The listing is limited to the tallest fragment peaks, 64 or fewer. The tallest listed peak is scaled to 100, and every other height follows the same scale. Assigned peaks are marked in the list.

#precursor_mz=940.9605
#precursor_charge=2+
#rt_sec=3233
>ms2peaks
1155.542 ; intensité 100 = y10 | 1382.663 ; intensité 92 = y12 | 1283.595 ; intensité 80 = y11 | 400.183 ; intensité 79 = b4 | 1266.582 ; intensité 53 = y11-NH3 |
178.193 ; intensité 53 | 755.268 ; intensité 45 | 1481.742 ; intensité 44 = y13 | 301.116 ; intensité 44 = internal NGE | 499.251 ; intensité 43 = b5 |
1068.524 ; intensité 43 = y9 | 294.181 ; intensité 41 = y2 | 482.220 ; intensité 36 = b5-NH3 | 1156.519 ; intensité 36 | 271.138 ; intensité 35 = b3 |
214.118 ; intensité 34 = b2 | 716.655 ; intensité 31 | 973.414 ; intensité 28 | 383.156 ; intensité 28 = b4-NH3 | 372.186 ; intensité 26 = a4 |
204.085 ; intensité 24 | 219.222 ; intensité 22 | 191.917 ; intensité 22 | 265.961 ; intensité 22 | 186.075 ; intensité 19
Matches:
#1 VNGEVVQSSNTNQMVFK (firm)
Modified residues: none | Chemical formula: C79H129N23O28S | Monoisotopic mass: 1879.9098 Da | Matched intensity: 72% | Cleavages seen: 8 of 16 | Protein: Oxaloacetate tautomerase FAHD2B, mitochondrial (FAHD2B, Q6P2I3) | Residues: 239-255 | Taxon: Homo sapiens | Measured neutral mass: 1879.906 Da | Residues the ladder does not order: V1-N2, S9-V15, F16-K17

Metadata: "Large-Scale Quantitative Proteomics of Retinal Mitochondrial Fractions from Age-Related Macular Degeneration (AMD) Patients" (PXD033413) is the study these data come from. organism=Homo sapiens. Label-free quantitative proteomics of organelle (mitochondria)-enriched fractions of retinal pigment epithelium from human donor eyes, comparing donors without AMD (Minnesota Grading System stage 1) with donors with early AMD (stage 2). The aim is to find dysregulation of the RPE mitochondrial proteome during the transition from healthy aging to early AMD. Sample details: material: retinal pigment epithelium, organelle-enriched fraction; clinical group: early AMD (Minnesota Grading System stage 2). The peptides come from proteins digested with trypsin. The mass spectrometer was Orbitrap Fusion Lumos.